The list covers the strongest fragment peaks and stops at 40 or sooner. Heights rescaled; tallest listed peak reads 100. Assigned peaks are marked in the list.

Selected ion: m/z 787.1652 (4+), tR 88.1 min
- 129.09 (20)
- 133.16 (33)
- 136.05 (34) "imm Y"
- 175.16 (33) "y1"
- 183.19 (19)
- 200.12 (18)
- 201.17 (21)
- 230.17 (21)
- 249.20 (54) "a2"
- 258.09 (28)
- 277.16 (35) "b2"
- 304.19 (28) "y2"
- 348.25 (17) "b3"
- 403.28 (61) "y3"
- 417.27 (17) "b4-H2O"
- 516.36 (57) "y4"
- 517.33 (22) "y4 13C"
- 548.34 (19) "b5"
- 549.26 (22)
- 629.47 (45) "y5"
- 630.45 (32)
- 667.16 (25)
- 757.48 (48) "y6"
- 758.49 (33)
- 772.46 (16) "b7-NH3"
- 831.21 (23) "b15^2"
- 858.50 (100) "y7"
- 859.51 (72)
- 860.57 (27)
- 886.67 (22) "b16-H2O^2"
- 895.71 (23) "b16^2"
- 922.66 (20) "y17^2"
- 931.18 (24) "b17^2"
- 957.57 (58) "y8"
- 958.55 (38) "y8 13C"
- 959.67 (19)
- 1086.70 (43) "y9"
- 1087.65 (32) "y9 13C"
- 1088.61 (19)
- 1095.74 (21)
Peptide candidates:
* LYASILQQKEQAADTEAAQEVTQLLVER - 99%
Modifications: none; Calculated mass: 3144.6303 Da; Precursor error: +0.5 ppm; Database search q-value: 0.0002; Protein match: AP-3 complex subunit delta-1 (Ap3d1, O54774); Position in protein: 529-556; Species: Mus musculus; Observed mass: 3144.632 Da

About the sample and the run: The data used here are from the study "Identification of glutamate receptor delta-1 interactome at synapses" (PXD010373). The sample was obtained from Mus musculus. Recorded for this sample: strain: Swiss; material: brain synaptic membrane fraction; time: postnatal day 15; extract: immunoprecipitation, on-bead tryptic digest. Digestion of the proteins employed trypsin. Acquisition: HCD on Orbitrap Fusion Lumos. Fragment m/z values are accurate only to about 0.5.